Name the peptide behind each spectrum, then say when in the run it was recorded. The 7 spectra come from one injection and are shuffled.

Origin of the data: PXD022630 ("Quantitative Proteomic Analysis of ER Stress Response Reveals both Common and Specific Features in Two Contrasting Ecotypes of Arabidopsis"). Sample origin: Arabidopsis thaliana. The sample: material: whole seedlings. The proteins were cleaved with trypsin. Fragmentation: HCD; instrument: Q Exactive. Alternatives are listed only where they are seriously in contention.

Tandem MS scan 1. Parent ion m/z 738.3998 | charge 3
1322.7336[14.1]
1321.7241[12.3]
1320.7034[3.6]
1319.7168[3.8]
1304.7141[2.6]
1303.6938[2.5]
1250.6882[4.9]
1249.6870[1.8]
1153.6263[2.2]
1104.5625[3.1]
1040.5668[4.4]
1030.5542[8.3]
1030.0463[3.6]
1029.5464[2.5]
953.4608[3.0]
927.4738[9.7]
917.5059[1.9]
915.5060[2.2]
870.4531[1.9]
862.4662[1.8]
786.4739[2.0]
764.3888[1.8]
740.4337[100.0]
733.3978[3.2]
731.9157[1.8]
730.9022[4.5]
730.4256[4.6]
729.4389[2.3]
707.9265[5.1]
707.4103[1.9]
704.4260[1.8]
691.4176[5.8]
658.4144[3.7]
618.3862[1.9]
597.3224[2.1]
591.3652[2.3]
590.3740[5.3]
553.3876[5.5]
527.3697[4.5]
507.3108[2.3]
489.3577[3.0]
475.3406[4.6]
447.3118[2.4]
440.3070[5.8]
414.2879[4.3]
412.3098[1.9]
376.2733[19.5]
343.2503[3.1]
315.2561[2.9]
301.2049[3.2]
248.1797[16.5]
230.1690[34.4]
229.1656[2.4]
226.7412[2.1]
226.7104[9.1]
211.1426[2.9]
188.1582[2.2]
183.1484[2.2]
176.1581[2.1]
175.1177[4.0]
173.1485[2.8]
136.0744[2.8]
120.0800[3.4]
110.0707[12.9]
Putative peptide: [TMT6plex]-ALLMAGENLENHTDVK[TMT6plex]
Estimated confidence: 0.99
Other possibilities: none
Peak identities:
* 110.0707 = H immonium
* 230.1690 = intact tag
* 301.2049 = b1
* 376.2733 = y1
* 414.2879 = b2
* 475.3406 = y2
* 527.3697 = b3
* 590.3740 = y3
* 658.4144 = b4
* 691.4176 = y4
* 729.4389 = b5
* 786.4739 = b6
* 915.5060 = b7
* 1029.5464 = b8
tR = 28.7 min

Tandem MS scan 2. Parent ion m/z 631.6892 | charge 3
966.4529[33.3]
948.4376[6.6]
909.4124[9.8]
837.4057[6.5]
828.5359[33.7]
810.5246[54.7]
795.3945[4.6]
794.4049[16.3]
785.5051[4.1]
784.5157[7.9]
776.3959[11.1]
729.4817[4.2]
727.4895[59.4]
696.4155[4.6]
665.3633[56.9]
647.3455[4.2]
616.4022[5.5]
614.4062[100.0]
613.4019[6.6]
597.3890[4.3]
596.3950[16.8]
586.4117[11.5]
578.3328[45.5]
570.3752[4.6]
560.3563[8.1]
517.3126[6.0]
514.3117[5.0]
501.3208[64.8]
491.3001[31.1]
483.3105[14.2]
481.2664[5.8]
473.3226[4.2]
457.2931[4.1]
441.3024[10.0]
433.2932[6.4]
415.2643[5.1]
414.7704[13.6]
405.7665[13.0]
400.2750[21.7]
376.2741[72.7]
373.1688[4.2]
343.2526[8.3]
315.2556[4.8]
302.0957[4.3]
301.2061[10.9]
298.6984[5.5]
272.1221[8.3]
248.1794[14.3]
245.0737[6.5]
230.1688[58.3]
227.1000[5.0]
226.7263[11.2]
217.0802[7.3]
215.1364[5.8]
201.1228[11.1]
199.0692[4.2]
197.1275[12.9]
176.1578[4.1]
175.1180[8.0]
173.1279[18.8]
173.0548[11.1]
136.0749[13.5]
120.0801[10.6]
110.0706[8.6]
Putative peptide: [TMT6plex]-AVTILTVGDESSDK[TMT6plex]
Estimated confidence: 0.99
Other possibilities: none
Peak identities:
* 173.0548 = int(GD)
* 173.1279 = int(VT-CO)
* 197.1275 = int(TI-H2O)
* 199.0692 = int(ES-H2O)
* 201.1228 = int(VT)
* 215.1364 = int(TI)
* 217.0802 = int(ES)
* 230.1688 = intact tag
* 245.0737 = int(DE)
* 272.1221 = int(VGD)
* 301.2061 = b1
* 302.0957 = int(GDE)
* 373.1688 = int(TVGD)
* 376.2741 = y1
* 400.2750 = b2
* 473.3226 = a3
* 483.3105 = b3-H2O
* 491.3001 = y2
* 501.3208 = b3
* 578.3328 = y3
* 586.4117 = a4
* 596.3950 = b4-H2O
* 597.3890 = b4-H2O isotope
* 614.4062 = b4
* 647.3455 = y4-H2O
* 665.3633 = y4
* 727.4895 = b5
* 776.3959 = y5-H2O
* 794.4049 = y5
* 810.5246 = b6-H2O
* 828.5359 = b6
* 948.4376 = y7-H2O
* 966.4529 = y7
tR = 30.1 min

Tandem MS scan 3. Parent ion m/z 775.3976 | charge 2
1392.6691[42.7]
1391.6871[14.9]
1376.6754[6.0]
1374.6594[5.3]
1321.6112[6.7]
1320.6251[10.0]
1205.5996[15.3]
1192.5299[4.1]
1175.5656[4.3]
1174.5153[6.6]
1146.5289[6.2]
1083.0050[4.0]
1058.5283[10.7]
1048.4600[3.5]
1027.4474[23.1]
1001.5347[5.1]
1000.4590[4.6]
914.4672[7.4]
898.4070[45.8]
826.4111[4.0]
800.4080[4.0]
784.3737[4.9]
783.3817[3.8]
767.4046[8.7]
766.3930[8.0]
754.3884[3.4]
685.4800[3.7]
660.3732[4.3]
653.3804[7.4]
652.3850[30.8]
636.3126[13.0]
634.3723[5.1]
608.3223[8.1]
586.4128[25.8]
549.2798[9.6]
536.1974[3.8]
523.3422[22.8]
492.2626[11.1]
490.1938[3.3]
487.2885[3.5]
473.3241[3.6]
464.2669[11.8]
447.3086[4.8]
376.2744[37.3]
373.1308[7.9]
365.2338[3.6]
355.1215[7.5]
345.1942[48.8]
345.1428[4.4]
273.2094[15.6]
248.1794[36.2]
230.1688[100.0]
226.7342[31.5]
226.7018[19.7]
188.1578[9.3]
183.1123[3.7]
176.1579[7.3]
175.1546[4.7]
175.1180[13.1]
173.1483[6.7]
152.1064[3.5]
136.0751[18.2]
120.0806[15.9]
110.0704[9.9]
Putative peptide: [TMT6plex]-DGLHMDEFK[TMT6plex]
Estimated confidence: 0.90
Other possibilities: none
Peak identities:
* 110.0704 = H immonium
* 120.0806 = F immonium
* 230.1688 = intact tag
* 345.1942 = b1
* 376.2744 = y1
* 487.2885 = a3
* 523.3422 = y2
* 634.3723 = b4-H2O
* 652.3850 = b4
* 653.3804 = b4 isotope
* 766.3930 = parent-H2O++
* 767.4046 = y4
* 783.3817 = b5
* 898.4070 = b6
* 1027.4474 = b7
* 1146.5289 = a8
* 1174.5153 = b8
* 1205.5996 = y8
tR = 32.9 min

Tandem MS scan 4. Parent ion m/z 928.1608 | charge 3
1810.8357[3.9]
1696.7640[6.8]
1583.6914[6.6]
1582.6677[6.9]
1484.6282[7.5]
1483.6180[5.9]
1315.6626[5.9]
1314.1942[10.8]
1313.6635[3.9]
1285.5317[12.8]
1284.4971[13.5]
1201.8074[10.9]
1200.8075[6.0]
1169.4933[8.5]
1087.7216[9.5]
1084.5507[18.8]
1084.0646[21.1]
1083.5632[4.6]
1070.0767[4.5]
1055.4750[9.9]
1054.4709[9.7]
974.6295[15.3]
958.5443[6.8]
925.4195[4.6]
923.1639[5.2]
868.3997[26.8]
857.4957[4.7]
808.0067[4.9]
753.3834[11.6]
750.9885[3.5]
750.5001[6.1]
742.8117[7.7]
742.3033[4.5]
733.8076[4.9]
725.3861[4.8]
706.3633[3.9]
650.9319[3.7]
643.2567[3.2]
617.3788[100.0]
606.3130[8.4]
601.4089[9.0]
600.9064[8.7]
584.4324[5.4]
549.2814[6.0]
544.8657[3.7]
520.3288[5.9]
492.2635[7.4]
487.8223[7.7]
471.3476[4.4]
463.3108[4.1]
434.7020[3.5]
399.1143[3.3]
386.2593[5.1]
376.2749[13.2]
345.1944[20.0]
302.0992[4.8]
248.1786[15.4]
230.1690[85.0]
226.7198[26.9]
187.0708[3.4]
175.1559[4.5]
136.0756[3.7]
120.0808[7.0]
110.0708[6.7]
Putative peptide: [TMT6plex]-DFGGFDGEDDQAVLLK[TMT6plex]PGSK[TMT6plex]
Estimated confidence: 0.99
Other possibilities: none
Peak identities:
* 120.0808 = F immonium
* 187.0708 = int(GE)
* 230.1690 = intact tag
* 302.0992 = int(DGE)
* 345.1944 = b1
* 376.2749 = y1
* 463.3108 = y2
* 471.3476 = int(LK[TMT6plex])
* 487.8223 = y5++
* 492.2635 = b2
* 520.3288 = y3
* 549.2814 = b3
* 584.4324 = int(LLK[TMT6plex])
* 600.9064 = y7++
* 601.4089 = y7++ isotope
* 606.3130 = b4
* 617.3788 = y4
* 725.3861 = a5
* 753.3834 = b5
* 868.3997 = b6
* 925.4195 = b7
* 974.6295 = y5
* 1054.4709 = b8
* 1055.4750 = b8 isotope
* 1083.5632 = b16++
* 1087.7216 = y6
* 1169.4933 = b9
* 1200.8075 = y7
* 1284.4971 = b10
* 1483.6180 = b12
* 1484.6282 = b12 isotope
* 1582.6677 = b13
* 1583.6914 = b13 isotope
tR = 33.6 min

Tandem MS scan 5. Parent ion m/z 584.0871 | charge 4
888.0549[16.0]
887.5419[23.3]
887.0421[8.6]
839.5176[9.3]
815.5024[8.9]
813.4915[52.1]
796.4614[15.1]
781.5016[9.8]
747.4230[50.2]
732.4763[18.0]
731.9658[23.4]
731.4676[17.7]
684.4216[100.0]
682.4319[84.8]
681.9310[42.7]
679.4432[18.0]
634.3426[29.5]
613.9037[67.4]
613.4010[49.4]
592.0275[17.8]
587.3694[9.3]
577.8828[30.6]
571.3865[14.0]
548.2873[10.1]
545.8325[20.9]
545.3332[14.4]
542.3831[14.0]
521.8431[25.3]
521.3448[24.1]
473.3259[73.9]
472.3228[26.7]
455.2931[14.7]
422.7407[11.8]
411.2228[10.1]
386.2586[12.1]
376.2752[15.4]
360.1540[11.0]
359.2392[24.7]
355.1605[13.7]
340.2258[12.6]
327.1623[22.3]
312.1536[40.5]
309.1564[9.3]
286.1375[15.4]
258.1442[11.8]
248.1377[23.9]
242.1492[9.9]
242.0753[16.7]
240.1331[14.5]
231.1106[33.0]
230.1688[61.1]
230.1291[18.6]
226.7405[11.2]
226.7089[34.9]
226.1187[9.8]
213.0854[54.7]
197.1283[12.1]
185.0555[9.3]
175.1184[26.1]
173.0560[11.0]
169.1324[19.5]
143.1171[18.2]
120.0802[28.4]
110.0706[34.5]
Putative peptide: DGIQFPDVVHALK[TMT6plex]PNPK[TMT6plex]
Estimated confidence: 0.99
Other possibilities: none
Peak identities:
* 110.0706 = H immonium
* 120.0802 = F immonium
* 173.0560 = b2
* 230.1688 = intact tag
* 258.1442 = a3
* 286.1375 = b3
* 309.1564 = int(PNP)
* 312.1536 = int(PDV)
* 360.1540 = int(FPD)
* 376.2752 = y1
* 411.2228 = int(PDVV)
* 473.3259 = y2
* 521.3448 = y5++
* 521.8431 = y5++ isotope
* 542.3831 = int(ALK[TMT6plex])
* 548.2873 = int(PDVVH)
* 577.8828 = y6++
* 587.3694 = y3
* 613.4010 = y7++
* 613.9037 = y7++ isotope
* 679.4432 = int(HALK[TMT6plex])
* 681.9310 = y8++
* 684.4216 = y4
* 731.4676 = y9++
* 731.9658 = y9++ isotope
* 732.4763 = y9++ 2nd isotope
* 887.0421 = y12++
tR = 34.1 min

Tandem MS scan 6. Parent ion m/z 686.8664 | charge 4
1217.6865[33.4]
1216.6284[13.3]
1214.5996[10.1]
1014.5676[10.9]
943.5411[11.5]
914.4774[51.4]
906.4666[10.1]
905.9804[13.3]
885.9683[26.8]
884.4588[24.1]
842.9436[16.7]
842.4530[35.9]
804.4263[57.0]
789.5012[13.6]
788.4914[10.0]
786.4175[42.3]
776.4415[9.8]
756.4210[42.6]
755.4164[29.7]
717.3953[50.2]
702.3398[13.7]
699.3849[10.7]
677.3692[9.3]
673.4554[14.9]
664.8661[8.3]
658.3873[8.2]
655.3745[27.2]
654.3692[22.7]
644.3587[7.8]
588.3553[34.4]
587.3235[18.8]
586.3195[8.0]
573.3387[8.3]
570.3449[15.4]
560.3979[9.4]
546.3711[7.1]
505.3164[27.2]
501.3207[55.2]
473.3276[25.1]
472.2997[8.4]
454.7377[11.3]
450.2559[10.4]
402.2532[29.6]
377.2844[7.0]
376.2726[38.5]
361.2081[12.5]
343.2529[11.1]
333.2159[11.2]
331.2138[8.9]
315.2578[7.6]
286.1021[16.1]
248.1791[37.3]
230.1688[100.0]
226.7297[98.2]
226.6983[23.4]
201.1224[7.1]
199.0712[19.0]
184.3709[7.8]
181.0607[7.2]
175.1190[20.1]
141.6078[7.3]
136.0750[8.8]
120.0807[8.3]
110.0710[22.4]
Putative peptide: [TMT6plex]-TAVSESLGSGDGNK[TMT6plex]VESYEK[TMT6plex]
Estimated confidence: 0.99
Other possibilities: none
Peak identities:
* 136.0750 = Y immonium
* 201.1224 = int(SL)
* 230.1688 = intact tag
* 331.2138 = b1
* 376.2726 = y1
* 402.2532 = b2
* 472.2997 = int(NK[TMT6plex])
* 473.3276 = a3
* 501.3207 = b3
* 505.3164 = y2
* 570.3449 = b4-H2O
* 588.3553 = b4
* 644.3587 = int(DGNK[TMT6plex])
* 699.3849 = b5-H2O
* 717.3953 = b5
* 755.4164 = y4
* 756.4210 = y9++
* 776.4415 = a6
* 786.4175 = b6-H2O
* 804.4263 = b6
* 842.4530 = y11++
* 842.9436 = y11++ isotope
* 884.4588 = y5
* 885.9683 = y12++
* 905.9804 = y13-NH3++
* 914.4774 = y13++
tR = 19.0 min

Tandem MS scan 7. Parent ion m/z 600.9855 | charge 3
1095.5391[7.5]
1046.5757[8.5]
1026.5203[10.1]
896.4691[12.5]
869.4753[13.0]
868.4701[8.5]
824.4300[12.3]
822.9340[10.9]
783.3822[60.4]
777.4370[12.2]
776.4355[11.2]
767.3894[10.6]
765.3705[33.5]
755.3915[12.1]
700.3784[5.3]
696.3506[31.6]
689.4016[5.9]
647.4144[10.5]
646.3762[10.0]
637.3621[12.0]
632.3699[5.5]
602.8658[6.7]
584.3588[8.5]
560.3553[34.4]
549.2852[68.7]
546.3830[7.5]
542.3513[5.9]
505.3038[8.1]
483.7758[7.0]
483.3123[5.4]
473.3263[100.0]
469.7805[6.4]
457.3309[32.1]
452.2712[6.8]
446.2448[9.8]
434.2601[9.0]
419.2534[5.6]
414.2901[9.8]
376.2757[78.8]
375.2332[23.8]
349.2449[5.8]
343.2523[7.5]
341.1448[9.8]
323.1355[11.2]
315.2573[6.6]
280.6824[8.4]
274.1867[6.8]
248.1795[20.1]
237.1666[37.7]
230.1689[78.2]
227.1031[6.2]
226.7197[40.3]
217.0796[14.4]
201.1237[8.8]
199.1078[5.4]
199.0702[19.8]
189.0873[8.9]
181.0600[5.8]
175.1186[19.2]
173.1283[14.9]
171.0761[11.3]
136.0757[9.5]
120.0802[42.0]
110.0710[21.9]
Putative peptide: [TMT6plex]-FGN[Deamidated]FSIESESPK[TMT6plex]
Estimated confidence: 0.99
Other possibilities: none
Peak identities:
* 120.0802 = F immonium
* 173.1283 = int(SI-CO)
* 189.0873 = int(ES-CO)
* 199.0702 = int(ES-H2O)
* 201.1237 = int(SI)
* 217.0796 = int(ES)
* 230.1689 = intact tag
* 237.1666 = y2++
* 280.6824 = y3++
* 349.2449 = a1
* 376.2757 = y1
* 434.2601 = b2
* 473.3263 = y2
* 542.3513 = y3-H2O
* 549.2852 = b3
* 560.3553 = y3
* 689.4016 = y4
* 696.3506 = b4
* 755.3915 = a5
* 765.3705 = b5-H2O
* 776.4355 = y5
* 783.3822 = b5
* 868.4701 = a6
* 896.4691 = b6
tR = 32.3 min